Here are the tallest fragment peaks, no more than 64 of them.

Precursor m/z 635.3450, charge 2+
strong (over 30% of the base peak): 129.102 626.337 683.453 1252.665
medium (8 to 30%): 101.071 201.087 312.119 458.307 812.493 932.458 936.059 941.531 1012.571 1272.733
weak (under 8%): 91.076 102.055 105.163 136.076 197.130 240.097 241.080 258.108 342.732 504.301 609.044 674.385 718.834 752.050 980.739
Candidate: QEAEEPKARVL
Match probability: 99%
Share of listed intensity explained: 51%
Observed mass: 1268.675 Da
Residues the ladder does not order: Q1-E2, P6-K7, A8-L11
Peaks accounted for:
101.071  a(1)
102.055  E immonium
201.087  internal EA
240.097  b(2)-H2O
241.080  b(2)-NH3
258.108  b(2)
312.119  b(3)-NH3
458.307  y(4)
626.337  precursor-H2O^2
683.453  y(6)
812.493  y(7)
941.531  y(8)
1012.571  y(9)

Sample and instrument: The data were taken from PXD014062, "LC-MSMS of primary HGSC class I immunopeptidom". The material is from Homo sapiens. Sample details: material: ovarian tumor tissue; clinical group: high-grade serous ovarian carcinoma; extract: MHC class I immunoprecipitated peptides (W6/32). Protease treatment was omitted before the peptides were measured. The instrument was Q Exactive HF.